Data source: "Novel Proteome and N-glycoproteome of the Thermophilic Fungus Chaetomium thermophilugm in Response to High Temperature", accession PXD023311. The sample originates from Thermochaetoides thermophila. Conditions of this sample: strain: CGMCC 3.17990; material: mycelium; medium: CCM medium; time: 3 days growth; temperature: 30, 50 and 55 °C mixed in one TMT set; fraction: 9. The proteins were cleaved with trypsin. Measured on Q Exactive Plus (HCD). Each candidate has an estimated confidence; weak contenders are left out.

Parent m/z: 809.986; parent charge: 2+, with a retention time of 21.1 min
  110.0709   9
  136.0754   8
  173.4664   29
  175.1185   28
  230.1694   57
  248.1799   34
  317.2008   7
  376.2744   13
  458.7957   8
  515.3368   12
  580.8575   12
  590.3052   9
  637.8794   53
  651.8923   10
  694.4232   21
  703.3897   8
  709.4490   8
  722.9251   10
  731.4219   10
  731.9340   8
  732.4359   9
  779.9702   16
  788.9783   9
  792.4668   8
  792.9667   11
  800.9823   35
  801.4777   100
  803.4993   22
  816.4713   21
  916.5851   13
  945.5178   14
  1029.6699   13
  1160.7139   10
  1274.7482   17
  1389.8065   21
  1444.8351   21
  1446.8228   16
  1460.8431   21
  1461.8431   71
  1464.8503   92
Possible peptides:
1. [TMT6plex]-SK[TMT6plex]EILMNIGR (99%)
Elemental formula: C65[13C]8H129N17[15N]2O19S
Explained intensity: 53%
Cleavages seen: 9 of 9
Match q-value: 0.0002
Species: Chaetomium thermophilum
Peaks accounted for: 175.1185 y1, 230.1694 tag ion, 317.2008 b1, 515.3368 b5++, 580.8575 b6++, 590.3052 y5, 637.8794 b7++, 651.8923 y9++, 694.4232 b8++, 703.3897 y6, 722.9251 b9++, 800.9823 parent-H2O++, 801.4777 parent-NH3++, 803.4993 b3, 816.4713 y7, 916.5851 b4, 945.5178 y8, 1029.6699 b5, 1160.7139 b6, 1274.7482 b7